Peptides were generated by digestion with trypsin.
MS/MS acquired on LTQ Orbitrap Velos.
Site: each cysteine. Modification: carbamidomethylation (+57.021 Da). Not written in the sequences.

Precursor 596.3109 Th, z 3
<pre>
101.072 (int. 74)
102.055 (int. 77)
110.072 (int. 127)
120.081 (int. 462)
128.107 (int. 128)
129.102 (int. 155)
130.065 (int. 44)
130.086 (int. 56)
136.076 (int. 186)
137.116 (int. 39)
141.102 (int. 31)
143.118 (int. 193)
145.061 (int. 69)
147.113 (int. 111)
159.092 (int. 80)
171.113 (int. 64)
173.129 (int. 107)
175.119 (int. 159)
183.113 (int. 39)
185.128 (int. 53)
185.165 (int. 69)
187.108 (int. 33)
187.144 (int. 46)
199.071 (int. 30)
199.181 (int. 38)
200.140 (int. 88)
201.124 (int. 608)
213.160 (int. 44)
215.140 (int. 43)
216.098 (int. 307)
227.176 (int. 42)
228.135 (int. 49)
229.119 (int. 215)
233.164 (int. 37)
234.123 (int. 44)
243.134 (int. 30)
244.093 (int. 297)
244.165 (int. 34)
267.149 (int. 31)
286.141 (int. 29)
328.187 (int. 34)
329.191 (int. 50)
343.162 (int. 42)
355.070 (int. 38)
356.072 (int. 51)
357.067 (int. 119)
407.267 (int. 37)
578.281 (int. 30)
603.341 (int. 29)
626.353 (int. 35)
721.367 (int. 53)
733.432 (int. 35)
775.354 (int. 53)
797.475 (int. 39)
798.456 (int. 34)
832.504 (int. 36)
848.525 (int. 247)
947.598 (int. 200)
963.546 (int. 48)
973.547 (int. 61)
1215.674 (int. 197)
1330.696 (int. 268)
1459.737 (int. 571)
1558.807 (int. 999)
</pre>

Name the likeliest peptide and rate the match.
DIVEDIEVRDLISDR (confident)

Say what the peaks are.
{"immonium E": 102.055, "y1": 175.119, "IV-CO internal": 185.165, "LI-CO internal": 199.181, "a2": 201.124, "IV internal": 213.160, "IE-CO internal": 215.140, "LI internal": 227.176, "b2": 229.119, "IE internal": 243.134, "b3": 328.187, "y5": 603.341, "y12-H2O 2+": 721.367, "y8": 973.547, "y10": 1215.674, "y11": 1330.696, "y12": 1459.737, "y13": 1558.807}